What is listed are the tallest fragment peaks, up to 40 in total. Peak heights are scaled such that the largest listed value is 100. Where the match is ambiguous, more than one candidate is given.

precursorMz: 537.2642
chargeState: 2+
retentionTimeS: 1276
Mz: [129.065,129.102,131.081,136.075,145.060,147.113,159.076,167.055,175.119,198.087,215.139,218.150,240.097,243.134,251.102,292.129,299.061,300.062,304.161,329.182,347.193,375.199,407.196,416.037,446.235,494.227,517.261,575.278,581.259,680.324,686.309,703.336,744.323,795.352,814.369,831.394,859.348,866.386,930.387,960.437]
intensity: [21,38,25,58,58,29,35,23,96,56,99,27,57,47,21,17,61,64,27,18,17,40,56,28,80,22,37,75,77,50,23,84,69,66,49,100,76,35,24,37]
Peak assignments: y1 = 175.119 | y2 = 304.161 | y3 = 375.199 | y4 = 446.235 | y5 = 575.278 | y6 = 703.336 | y7 = 831.394 | y8 = 960.437 | b2 = 243.134 | y6-NH3 = 686.309 | y7-NH3 = 814.369 | y7-H2O 2+ = 407.196 | a2 = 215.139
Sequence: LEQQEAAER [high, 99%]
PTMs: none | Molecular formula: C43H72N14O18 | Calculated mass: 1072.5149 Da | Precursor error: -1.0 ppm | Intensity explained: 42% | Backbone bonds with an ion: 8 of 8 | From protein: Leucine-rich repeat-containing protein 45 (LRRC45, Q96CN5) | Organism: Homo sapiens
Likely also present: GSADYSM[+15.9949]EAK, charge 2, m/z 537.72; its peaks: b2 = 145.060 | y1 = 147.113 | y2 = 218.150 | y3 = 347.193 | y4 = 494.227 | y5 = 581.259 | y6 = 744.323 | y7 = 859.348 | y8 = 930.387

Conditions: The study's record names Homo sapiens and Mus musculus. Proteins were proteolysed with trypsin. Data were collected on Orbitrap Exploris 480.